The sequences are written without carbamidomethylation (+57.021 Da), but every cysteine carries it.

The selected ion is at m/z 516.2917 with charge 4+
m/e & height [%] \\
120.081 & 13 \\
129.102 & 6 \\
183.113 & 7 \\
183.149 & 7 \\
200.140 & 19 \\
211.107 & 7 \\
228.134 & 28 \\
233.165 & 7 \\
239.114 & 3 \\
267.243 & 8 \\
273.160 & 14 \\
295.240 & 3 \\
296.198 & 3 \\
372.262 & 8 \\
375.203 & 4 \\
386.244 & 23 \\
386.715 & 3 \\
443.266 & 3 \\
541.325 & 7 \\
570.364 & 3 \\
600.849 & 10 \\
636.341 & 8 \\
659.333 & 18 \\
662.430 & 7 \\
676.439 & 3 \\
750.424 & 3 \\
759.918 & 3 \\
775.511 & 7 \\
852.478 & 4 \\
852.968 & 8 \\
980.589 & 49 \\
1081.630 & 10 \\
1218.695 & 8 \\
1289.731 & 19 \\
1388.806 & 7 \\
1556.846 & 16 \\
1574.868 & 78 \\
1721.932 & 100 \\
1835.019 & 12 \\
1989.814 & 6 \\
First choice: INLFGEVAHTPALRPELGK
Est. probability: 90%
Runners-up: -
Molecular formula: C94H152N26O26
Calculated mass: 2061.1371 Da
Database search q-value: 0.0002
Order not shown by the fragments: I1-N2, G5-E6, P11-K19
Peak annotations: 120.081 (immonium F), 129.102 (y1-H2O+), 200.140 (a2+), 211.107 (b2-NH3+), 228.134 (b2+), 239.114 (int(HT)), 375.203 (int(NLF)), 541.325 (y10++), 600.849 (y11-H2O++), 750.424 (y14-H2O++), 980.589 (y9+), 1081.630 (y10+), 1218.695 (y11+), 1289.731 (y12+), 1388.806 (y13+), 1556.846 (y15-H2O+), 1574.868 (y15+), 1721.932 (y16+), 1835.019 (y17+)

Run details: Species in the dataset: Spodoptera frugiperda and Trichoplusia ni. Recorded for this sample: strain: High Five; material: cells; extract: tryptic peptides, high pH reversed-phase prefractionated; method: MaxQuant Andromeda peak list, HCD FTMS. The peptides come from proteins digested with trypsin. Processing: isotope clusters collapsed and converted to charge 1; other peaks left as measured.